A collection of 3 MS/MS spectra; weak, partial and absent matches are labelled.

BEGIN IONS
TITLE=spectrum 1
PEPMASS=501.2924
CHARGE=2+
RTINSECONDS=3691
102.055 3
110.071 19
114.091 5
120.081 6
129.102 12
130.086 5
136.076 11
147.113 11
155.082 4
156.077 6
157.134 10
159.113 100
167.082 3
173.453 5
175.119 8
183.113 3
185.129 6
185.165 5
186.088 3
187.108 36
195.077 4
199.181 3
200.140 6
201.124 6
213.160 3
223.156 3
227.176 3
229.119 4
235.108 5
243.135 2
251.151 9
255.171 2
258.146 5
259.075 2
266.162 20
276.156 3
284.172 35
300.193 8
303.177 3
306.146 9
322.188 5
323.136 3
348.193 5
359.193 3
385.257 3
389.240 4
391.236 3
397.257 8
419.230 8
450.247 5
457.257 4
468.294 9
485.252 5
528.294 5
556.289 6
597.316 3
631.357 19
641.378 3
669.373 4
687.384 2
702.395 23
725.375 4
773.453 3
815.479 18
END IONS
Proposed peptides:
1. SVLAYALHK (50%)
2. SVLAYAIHK (50%)
Peak assignments, assuming the first:
a2: 159.113
b2: 187.108
y2: 284.172
y6: 702.395
y2-18: 266.162
y5: 631.357
immonium H: 110.071
y7: 815.479
y1-18: 129.102
immonium Y: 136.076
y1: 147.113
internal LA-28: 157.134
internal LH: 251.151
y4: 468.294
internal AYA: 306.146
y3: 397.257
internal LAYA: 419.230
b3: 300.193
internal LA: 185.129
internal VL-28: 185.165
y1-17: 130.086
internal LAY: 348.193
internal AY: 235.108
internal ALH: 322.188
internal YALH: 485.252
internal VL: 213.160
internal LH-28: 223.156

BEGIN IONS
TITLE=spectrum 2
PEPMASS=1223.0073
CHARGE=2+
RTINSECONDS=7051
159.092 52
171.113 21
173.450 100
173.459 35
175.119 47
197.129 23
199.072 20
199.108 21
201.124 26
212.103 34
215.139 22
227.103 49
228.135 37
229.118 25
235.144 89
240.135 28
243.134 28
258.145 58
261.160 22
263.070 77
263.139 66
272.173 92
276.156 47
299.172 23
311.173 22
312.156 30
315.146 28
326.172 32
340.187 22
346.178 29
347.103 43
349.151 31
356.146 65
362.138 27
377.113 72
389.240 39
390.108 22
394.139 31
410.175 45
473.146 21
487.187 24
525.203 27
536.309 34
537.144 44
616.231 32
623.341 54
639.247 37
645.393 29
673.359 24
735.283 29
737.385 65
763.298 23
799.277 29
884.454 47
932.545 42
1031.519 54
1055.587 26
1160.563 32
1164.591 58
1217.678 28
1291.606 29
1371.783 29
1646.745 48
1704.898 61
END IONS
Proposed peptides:
1. YVM[+15.9949]DNC[+57.0215]PEEMEFFNSFIEK (99%)
Peak assignments:
a2: 235.144
internal M[+15.9949]DN: 377.113
b2: 263.139
internal PEE: 356.146
y6: 737.385
y2-18: 258.145
y8: 1031.519
y5: 623.341
y13: 1646.745
y7: 884.454
y2: 276.156
b3: 410.175
internal M[+15.9949]DNC[+57.0215]: 537.144
y3: 389.240
b5: 639.247
y4: 536.309
internal PEEME: 616.231
y9: 1160.563
internal FNS: 349.151
b6: 799.277
y10: 1291.606
b3-64: 346.178
b6-64: 735.283
b4: 525.203
internal VM[+15.9949]D: 362.138
internal PEEM: 487.187
internal PEEMEF: 763.298
internal DNC[+57.0215]: 390.108

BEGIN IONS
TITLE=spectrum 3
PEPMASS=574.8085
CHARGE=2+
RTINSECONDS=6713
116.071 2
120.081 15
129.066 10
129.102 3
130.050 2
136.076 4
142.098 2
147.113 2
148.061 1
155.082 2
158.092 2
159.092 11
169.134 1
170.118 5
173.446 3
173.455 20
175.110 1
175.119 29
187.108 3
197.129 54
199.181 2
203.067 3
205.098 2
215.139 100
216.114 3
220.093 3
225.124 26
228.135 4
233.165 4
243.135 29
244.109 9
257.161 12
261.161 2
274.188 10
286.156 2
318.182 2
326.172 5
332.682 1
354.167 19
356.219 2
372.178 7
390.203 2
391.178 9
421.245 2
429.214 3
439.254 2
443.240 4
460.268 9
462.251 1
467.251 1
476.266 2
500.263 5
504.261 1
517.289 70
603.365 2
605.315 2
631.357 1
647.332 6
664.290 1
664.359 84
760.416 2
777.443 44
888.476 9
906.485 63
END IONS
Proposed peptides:
1. EIELFGWVR (99%)
Peak assignments:
a2: 215.139
y5: 664.359
y4: 517.289
y7: 906.485
y6: 777.443
b2: 243.135
y1: 175.119
b2-18: 225.124
b3-18: 354.167
immonium F: 120.081
y2-17: 257.161
immonium W: 159.092
y2: 274.188
y3: 460.268
internal FGW: 391.178
internal GW: 244.109
y7-18: 888.476
b3: 372.178
y5-17: 647.332
y4-17: 500.263
y3-17: 443.240
internal LF-28: 233.165
internal GW-28: 216.114
internal LFG: 318.182
y1-17: 158.092
internal WV: 286.156
internal IEL: 356.219
internal LF: 261.161
y6-17: 760.416
internal FG: 205.098
internal ELF: 390.203
internal LFGW: 504.261
y5^2: 332.682
b4-18: 467.251

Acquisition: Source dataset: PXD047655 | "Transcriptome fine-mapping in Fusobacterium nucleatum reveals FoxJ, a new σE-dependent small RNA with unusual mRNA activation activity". The sample was taken from Fusobacterium nucleatum subsp. nucleatum ATCC 23726. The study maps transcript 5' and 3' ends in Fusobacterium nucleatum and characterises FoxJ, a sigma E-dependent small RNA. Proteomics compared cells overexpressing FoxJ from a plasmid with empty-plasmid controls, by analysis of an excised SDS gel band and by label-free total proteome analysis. Conditions of this sample: strain: ATCC 23726; material: cells; genome: NZ_CP028109.1. The peptides result from digestion with trypsin. The fragmentation method was HCD, and the measurements were made on Orbitrap Fusion.